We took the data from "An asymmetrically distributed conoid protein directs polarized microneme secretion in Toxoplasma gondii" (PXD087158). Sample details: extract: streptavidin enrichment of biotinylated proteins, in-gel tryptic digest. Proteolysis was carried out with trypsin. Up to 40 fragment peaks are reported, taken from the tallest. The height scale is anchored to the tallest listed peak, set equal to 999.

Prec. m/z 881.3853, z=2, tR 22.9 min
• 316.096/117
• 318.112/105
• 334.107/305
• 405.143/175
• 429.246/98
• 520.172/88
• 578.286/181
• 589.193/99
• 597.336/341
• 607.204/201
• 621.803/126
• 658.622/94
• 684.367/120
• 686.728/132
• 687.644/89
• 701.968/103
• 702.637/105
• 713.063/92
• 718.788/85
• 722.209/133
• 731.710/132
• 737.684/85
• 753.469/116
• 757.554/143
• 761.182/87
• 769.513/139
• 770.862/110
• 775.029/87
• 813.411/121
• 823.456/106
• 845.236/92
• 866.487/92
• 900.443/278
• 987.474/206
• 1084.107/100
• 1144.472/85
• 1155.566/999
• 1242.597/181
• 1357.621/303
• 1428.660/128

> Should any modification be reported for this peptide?
Modifications to report: none.

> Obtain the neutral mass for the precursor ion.
The value is 1760.756 Da, the product of (m/z − 1.00728) and 2.

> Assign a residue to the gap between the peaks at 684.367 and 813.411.
Peak-to-peak difference 129.044; matches glutamate (E), residue mass 129.043.

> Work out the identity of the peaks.
ion	m/z
y4	429.246
y6	597.336
y7	684.367
y8	813.411
y9	900.443
y10	987.474
y12	1155.566
y12(2+)	578.286
y13	1242.597
y13(2+)	621.803
y14	1357.621
y15	1428.660
b3	334.107
b4	405.143
b5	520.172
b6	607.204
b3-H2O	316.096
b6-H2O	589.193
internal MAD	318.112

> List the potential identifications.
1. DSMADSPASSESPAGPQK (almost certain, 99%)

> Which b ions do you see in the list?
b3, b4, b5 and b6.

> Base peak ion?
The ion y12 accounts for m/z 1155.566: the last 12 residues (PASSESPAGPQK), charge 1+.

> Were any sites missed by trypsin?
The peptide contains none.

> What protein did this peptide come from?
Ubiquitin specific protease 39 isoform 2, putative (TGME49_294360, A0A125YRG5), residues 15 to 32.